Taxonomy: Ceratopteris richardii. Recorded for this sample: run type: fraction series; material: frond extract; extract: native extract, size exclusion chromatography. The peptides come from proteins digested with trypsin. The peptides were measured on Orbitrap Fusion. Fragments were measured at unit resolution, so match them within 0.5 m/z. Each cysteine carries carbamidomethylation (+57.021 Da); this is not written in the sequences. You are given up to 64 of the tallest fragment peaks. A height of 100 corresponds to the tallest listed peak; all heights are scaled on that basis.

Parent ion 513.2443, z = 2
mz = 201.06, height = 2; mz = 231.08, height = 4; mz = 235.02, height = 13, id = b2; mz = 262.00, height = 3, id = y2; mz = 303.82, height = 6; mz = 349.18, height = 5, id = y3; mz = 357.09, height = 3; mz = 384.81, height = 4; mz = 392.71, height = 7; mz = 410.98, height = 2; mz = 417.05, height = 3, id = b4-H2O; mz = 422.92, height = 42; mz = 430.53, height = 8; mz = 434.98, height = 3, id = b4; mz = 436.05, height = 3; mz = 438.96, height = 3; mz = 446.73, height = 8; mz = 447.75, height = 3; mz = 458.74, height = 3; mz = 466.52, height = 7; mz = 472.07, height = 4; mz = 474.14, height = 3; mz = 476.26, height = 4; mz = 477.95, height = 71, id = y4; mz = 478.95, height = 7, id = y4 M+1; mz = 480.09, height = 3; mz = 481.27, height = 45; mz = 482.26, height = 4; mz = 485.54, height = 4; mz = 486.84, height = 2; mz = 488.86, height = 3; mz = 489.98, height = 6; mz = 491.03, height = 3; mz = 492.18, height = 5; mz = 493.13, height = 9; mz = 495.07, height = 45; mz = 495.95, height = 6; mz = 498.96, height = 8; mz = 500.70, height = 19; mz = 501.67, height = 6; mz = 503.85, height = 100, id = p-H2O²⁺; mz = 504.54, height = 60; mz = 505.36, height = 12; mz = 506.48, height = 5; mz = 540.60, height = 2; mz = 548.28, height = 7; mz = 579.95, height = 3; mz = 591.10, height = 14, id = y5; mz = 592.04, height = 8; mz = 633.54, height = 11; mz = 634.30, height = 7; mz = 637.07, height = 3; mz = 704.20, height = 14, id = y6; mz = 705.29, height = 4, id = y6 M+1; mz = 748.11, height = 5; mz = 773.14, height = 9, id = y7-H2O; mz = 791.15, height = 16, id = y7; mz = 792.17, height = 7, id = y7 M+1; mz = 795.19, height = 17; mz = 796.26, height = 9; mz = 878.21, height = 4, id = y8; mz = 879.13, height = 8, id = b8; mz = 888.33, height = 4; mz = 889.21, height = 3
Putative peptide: M(ox)SSLIESDK
Posterior probability: 0.99
Other possibilities: none
Modifications: oxidation on M1
Elemental formula: C41H72N10O18S
Monoisotopic mass: 1024.4747 Da
Backbone bonds with an ion: 8 of 8
Order taken from the database: none